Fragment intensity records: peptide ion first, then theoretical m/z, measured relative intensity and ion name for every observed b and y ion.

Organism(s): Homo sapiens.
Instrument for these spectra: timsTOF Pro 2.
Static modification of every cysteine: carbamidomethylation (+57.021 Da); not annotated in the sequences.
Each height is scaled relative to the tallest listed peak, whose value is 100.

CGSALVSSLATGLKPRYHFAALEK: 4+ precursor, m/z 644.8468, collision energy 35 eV
305.091 82 b_3
376.129 55 b_4
389.239 54 y_3
460.277 50 y_4
489.213 47 b_5
588.281 55 b_6
616.333 72 y_10^2
675.313 54 b_7
680.380 51 y_11^2
762.345 53 b_8
765.433 55 y_13^2
815.441 48 y_7
815.957 100 y_14^2
851.475 81 y_15^2
875.429 58 b_9
908.017 77 y_16^2
951.533 46 y_17^2
978.504 83 y_8
995.049 61 y_18^2
1044.584 94 y_19^2
1101.126 58 y_20^2
1231.658 37 y_10

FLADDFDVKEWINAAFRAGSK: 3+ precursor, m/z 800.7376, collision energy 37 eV
261.160 48 b_2
362.203 44 y_4
447.224 42 b_4
518.305 29 y_5
562.251 27 b_5
665.373 55 y_6
675.352 53 y_12^2
709.319 36 b_6
736.410 46 y_7
739.399 64 y_13^2
740.361 43 b_12^2
788.933 40 y_14^2
807.447 42 y_8
824.346 27 b_7
832.901 34 b_14^2
846.447 100 y_15^2
919.981 48 y_16^2
921.490 37 y_9
923.415 24 b_8
977.495 51 y_17^2
1034.574 34 y_10
1035.008 56 y_18^2
1070.526 92 y_19^2
1127.069 32 y_20^2
1127.550 57 b_20^2
1220.653 5 y_11
1349.696 29 y_12

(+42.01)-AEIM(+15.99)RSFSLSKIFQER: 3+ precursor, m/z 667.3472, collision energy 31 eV
243.098 100 b_2
290.148 51 y_4^2
356.182 59 b_3
554.311 73 y_9^2
659.318 61 b_5
692.373 82 y_5
822.930 31 y_13^2
879.472 61 y_14^2
913.461 53 b_15^2
1107.616 96 y_9
1254.684 69 y_10

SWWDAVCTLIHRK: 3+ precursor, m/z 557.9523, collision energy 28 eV
274.119 10 b_2
440.273 20 y_3
464.263 33 y_7^2
513.797 27 y_8^2
549.316 21 y_9^2
553.357 18 y_4
606.830 71 y_10^2
646.262 20 b_5
699.869 100 y_11^2
745.330 14 b_6
767.489 19 y_6
792.909 11 y_12^2
927.519 23 y_7
1026.588 24 y_8
1097.625 19 y_9

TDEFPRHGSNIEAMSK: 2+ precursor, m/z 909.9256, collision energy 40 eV
436.222 100 y_4
792.392 90 y_7
936.445 65 y_9
1326.658 79 y_12
1383.629 79 b_12
1672.738 61 b_15

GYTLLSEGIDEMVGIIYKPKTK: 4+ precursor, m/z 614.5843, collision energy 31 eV
322.140 34 b_3
382.737 41 y_6^2
435.224 45 b_4
439.279 47 y_7^2
473.308 47 y_4
495.821 37 y_8^2
524.332 36 y_9^2
548.308 26 b_5
573.866 49 y_10^2
601.403 36 y_5
635.340 32 b_6
639.386 100 y_11^2
703.907 42 y_12^2
761.421 56 y_13^2
764.383 34 b_7
764.466 58 y_6
817.963 31 y_14^2
821.404 38 b_8
846.474 89 y_15^2
877.551 37 y_7
910.995 45 y_16^2
954.511 49 y_17^2
990.635 14 y_8
1011.053 22 y_18^2
1047.656 54 y_9
1146.724 29 y_10
1178.558 17 b_11
1277.765 17 y_11

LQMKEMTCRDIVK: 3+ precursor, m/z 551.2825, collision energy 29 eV
359.265 39 y_3
576.281 84 y_9^2
630.328 35 b_5
640.328 99 y_10^2
647.291 78 b_10^2
703.833 84 b_11^2
705.849 67 y_11^2
753.367 100 b_12^2
761.368 67 b_6
769.878 61 y_12^2
790.424 62 y_6
1022.512 36 y_8
1279.650 37 y_10

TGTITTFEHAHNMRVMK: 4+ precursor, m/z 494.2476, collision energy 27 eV
260.124 3 b_3
267.165 3 y_4^2
278.153 11 y_2
332.685 5 y_5^2
373.208 6 b_4
377.222 5 y_3
458.236 50 y_7^2
474.256 14 b_5
493.755 26 y_8^2
530.259 12 b_10^2
533.323 8 y_4
562.284 41 y_9^2
626.806 38 y_10^2
664.363 28 y_5
700.340 52 y_11^2
750.864 30 y_12^2
778.406 20 y_6
799.381 8 b_14^2
801.387 100 y_13^2
851.415 5 b_8
857.929 15 y_14^2
915.465 15 y_7
986.502 24 y_8
988.473 1 b_9
1123.561 2 y_9
1252.604 5 y_10
1500.720 4 y_12

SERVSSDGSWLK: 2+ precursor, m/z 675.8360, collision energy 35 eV
472.251 52 b_4
590.330 47 y_5
646.315 100 b_6
761.342 60 b_7
879.421 66 y_8
905.396 42 b_9
1091.475 44 b_10
1204.559 53 b_11

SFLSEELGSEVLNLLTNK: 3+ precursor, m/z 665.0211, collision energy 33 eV
261.156 13 y_2
362.203 39 y_3
475.287 55 y_4
588.372 41 y_5
650.877 59 y_12^2
693.309 23 b_6
702.414 63 y_6
779.920 58 y_14^2
806.393 32 b_7
815.499 100 y_7
863.415 24 b_8
914.567 37 y_8
1043.609 27 y_9
1079.489 31 b_10
1178.558 19 b_11
1187.663 37 y_11
1291.642 28 b_12
1300.747 44 y_12

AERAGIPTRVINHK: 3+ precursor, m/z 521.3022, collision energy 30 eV
284.172 38 y_2
357.188 43 b_3
398.215 38 y_3
476.770 55 b_9^2
482.788 21 y_8^2
485.247 34 b_5
511.299 20 y_4
526.304 50 b_10^2
582.846 81 b_11^2
598.331 45 b_6
603.359 33 y_11^2
610.367 41 y_5
639.867 100 b_12^2
681.410 22 y_12^2
708.397 74 b_13^2
867.516 17 y_7
1278.728 36 b_12

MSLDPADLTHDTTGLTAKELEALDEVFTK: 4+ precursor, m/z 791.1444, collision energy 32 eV
332.164 59 b_3
447.191 81 b_4
461.748 65 y_8^2
623.340 45 y_5
649.290 77 b_12^2
851.451 63 y_7
944.439 100 b_9
983.523 71 y_18^2
1051.531 18 y_9
1160.089 45 y_21^2
1164.615 40 y_10
1293.657 37 y_11

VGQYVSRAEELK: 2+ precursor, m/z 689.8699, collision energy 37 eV
285.156 9 b_3
389.239 100 y_3
790.421 80 b_7
832.452 54 y_7
931.521 88 y_8
990.500 20 b_9
1094.584 58 y_9
1119.543 39 b_10
1232.627 71 b_11